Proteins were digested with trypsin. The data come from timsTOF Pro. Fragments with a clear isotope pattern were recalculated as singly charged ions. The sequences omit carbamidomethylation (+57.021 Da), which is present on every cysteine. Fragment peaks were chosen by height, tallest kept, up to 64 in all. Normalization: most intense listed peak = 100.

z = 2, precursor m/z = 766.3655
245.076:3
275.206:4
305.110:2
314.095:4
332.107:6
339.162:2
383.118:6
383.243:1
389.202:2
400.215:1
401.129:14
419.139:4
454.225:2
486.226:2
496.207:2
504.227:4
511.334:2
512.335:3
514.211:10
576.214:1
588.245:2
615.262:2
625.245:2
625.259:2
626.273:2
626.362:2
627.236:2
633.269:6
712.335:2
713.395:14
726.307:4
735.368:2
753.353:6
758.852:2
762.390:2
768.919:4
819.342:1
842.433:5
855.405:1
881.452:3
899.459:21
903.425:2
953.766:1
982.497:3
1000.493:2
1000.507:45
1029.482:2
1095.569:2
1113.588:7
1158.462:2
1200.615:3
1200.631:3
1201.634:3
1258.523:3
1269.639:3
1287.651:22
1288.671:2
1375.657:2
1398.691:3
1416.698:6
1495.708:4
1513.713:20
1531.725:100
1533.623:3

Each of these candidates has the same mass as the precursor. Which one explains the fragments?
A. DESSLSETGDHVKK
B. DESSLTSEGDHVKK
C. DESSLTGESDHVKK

C.

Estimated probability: 0.99
Labelled peaks: 245.08 b2, 275.21 y2, 314.10 b3-18, 332.11 b3, 389.20 internal-SSLT, 401.13 b4-18, 419.14 b4, 511.33 y4, 514.21 b5-18, 615.26 b6-18, 626.36 y5, 633.27 b6, 713.40 y6, 819.34 b8, 842.43 y7, 881.45 y8-18, 899.46 y8, 982.50 y9-18, 1000.51 y9, 1095.57 y10-18, 1113.59 y10, 1158.46 b11, 1200.62 y11, 1269.64 y12-18, 1287.65 y12, 1398.69 y13-18, 1416.70 y13, 1531.73 precursor